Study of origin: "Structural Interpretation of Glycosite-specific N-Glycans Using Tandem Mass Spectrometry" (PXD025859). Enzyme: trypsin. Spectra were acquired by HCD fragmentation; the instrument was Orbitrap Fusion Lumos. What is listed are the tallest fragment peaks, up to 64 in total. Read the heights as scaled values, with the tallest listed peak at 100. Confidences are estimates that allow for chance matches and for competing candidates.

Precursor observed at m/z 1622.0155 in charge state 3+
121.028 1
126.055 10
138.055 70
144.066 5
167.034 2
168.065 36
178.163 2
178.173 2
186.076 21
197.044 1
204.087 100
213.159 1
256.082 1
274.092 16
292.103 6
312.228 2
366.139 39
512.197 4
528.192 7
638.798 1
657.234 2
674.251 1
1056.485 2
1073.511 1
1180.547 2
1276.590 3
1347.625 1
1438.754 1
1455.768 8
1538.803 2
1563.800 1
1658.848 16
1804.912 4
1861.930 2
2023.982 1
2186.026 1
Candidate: VLVAPPSEEANTTK with an N-glycan of about 3406 Da, composition not settled, taking the precursor as the M+2 isotope peak (confidence 0.90)
Precursor neutral mass: 4863.025 Da
Fragment matches:
oxonium HexNAc 204.087
oxonium HexNAc fragment 138.055
oxonium HexHexNAc 366.139
oxonium HexNAc-2H2O 168.065
oxonium HexNAc-H2O 186.076
oxonium NeuAc-H2O 274.092
Y1 1658.848
Y0 1455.768
oxonium Hex2HexNAc 528.192
oxonium NeuAc 292.103
oxonium HexNAc fragment 144.066
oxonium HexHexNAcFuc 512.197
Y1+Fuc 1804.912
y10-NH3 1056.485
Y2 1861.930
oxonium HexHexNAcNeuAc 657.234
b3 312.228
y10 1073.511
Y4 2186.026
b2 213.159
Y3 2023.982